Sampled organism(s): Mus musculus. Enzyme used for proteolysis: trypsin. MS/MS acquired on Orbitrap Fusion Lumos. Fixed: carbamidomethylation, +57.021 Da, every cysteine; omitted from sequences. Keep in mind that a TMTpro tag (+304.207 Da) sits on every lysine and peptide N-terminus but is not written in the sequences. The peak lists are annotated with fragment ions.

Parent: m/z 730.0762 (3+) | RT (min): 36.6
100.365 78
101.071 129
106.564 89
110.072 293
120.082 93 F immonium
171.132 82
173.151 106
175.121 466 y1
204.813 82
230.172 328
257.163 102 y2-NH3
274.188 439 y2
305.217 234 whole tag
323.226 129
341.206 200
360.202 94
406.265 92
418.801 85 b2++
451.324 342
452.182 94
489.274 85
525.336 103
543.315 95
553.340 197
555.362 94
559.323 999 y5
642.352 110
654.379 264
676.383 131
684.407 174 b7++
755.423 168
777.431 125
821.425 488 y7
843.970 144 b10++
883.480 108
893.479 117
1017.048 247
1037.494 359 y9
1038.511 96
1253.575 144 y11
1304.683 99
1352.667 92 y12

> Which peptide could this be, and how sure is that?
VKVTDTDFDGVEVR (99%)

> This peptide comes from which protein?
Neutral cholesterol ester hydrolase 1 (Nceh1, Q8BLF1), residues 80 to 93.

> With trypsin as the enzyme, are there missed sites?
Yes: after K2 (1 in all).